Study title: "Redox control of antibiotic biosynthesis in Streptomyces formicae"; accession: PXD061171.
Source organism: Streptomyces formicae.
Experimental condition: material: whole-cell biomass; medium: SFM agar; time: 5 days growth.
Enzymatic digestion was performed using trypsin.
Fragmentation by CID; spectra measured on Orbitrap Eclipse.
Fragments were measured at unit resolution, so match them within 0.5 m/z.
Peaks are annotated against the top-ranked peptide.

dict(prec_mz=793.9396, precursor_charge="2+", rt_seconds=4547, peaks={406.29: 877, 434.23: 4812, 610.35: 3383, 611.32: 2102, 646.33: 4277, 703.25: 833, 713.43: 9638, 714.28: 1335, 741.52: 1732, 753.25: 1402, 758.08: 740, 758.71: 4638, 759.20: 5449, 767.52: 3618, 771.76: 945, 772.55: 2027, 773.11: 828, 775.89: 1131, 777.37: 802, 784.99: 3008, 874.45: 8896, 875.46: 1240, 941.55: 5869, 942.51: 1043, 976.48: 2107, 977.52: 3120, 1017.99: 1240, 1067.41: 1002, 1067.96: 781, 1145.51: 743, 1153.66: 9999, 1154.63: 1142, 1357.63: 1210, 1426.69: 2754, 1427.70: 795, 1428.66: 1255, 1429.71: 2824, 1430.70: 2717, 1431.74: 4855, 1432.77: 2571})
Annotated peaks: [(713.43, "y7"), (941.55, "y9 +LD"), (1153.66, "y11 +PD"), (434.23, "b1 +[+304.2071]-E"), (646.33, "b3 +PD"), (874.45, "b5 +LD"), (1145.51, "b8 +GLT"), (741.52, "b4-H2O"), (406.29, "a1"), (784.99, "parent-H2O(2+)"), (714.28, "y7 iso1"), (875.46, "b5 iso1"), (942.51, "y9 iso1"), (1154.63, "y11 iso1")]
Interpretation: [+304.2071]-EPDLDGLTGPLR (0.90)
Elemental formula: C63[13C]7H116N16[15N]2O23
Calculated mass: 1585.8636 Da
Share of listed intensity explained: 50%
Cleavages seen: 4 of 11
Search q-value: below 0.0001
Protein match: 5-oxoprolinase (KY5_1131c, A0A291Q354)
Taxon: Streptomyces formicae